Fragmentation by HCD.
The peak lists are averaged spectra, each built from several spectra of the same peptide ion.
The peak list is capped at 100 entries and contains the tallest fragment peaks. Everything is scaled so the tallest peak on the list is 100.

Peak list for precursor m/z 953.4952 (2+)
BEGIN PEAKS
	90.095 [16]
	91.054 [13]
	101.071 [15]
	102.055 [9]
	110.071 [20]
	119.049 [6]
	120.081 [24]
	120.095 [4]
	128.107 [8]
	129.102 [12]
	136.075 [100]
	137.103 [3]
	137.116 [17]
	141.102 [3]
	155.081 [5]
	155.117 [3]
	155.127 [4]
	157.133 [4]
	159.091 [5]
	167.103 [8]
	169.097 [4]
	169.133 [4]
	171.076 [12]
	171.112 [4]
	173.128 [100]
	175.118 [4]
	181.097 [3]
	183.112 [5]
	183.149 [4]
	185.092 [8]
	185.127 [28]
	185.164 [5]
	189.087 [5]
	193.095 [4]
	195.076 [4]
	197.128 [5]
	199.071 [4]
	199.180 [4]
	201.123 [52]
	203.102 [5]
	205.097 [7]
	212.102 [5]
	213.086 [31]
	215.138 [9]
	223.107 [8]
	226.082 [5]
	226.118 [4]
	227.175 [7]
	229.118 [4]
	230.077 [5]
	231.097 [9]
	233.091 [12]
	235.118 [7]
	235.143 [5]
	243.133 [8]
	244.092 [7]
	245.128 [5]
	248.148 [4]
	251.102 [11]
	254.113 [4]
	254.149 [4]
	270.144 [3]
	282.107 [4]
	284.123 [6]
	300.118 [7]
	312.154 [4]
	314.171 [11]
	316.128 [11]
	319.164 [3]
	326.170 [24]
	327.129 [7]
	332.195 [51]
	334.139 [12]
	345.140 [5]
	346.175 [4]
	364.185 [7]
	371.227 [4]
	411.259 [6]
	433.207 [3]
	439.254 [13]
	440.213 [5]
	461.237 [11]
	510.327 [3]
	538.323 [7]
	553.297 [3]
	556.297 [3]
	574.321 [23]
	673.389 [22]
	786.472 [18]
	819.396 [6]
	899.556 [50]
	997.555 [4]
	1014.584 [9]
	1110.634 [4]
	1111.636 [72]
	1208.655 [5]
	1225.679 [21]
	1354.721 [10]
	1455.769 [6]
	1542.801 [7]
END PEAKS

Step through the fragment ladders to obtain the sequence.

The precursor has m/z 953.4952 and charge 2+, which gives a neutral mass of 1904.976 Da.

Take water plus a proton (19.018) as the start and read the y series from the C-terminus:
y1 185.127: +166.109 = R(+10.01)
y2 332.195: +147.068 = F
y3 461.237: +129.042 = E
y4 574.321: +113.084 = L/I
y5 673.389: +99.068 = V
y6 786.472: +113.083 = L/I
y7 899.556: +113.084 = L/I
y8 1014.584: +115.028 = D
y9 1111.636: +97.052 = P
y10 1225.679: +114.043 = N
y11 1354.721: +129.042 = E
y12 1455.769: +101.048 = T
y13 1542.801: +87.032 = S
Taking the last y ion from MH+ leaves 363.18 = a stretch that the mass alone does not identify

From a start of one proton (1.007), the b ions read from the N-terminal end:
b2 201.123: +200.116 = possibly L/I + S, or T + V (order not shown)
b3 364.185: +163.062 = Y

What the steps support is (200.116 Da)YSTENPDLLVLEFR[Label:13C(6)15N(4)]; they leave the rest open. Leu and Ile weigh the same, so both are written L.

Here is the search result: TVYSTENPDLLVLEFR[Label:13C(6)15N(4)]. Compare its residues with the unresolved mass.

The gap of 200.116 is TV, calculated 200.116.
Its calculated mass is 1904.976 Da, and the precursor gives 1904.976.

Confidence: 0.99
Peaks accounted for:
185.13  y1
332.20  y2
461.24  y3
574.32  y4
673.39  y5
786.47  y6
899.56  y7
1014.58  y8
1111.64  y9
1225.68  y10
1354.72  y11
1455.77  y12
1542.80  y13
201.12  b2
364.19  b3
997.56  y8-NH3
1208.66  y10-NH3
183.11  b2-H2O
346.18  b3-H2O
433.21  b4-H2O
173.13  a2
171.08  internal ST-H2O
185.09  internal PD-CO
189.09  internal ST
199.18  internal LL-CO
203.10  internal TE-CO
212.10  internal NP
213.09  internal PD
215.14  internal LE-CO
223.11  internal YS-CO
226.08  internal EN-H2O
227.18  internal LL
229.12  internal DL
231.10  internal TE
233.09  internal YS-H2O
243.13  internal LE
244.09  internal EN
251.10  internal YS
326.17  internal PDL
327.13  internal NPD
345.14  internal TEN
439.25  internal PDLL
440.21  internal NPDL
538.32  internal PDLLV
102.06  imm. E
120.08  imm. F
136.08  imm. Y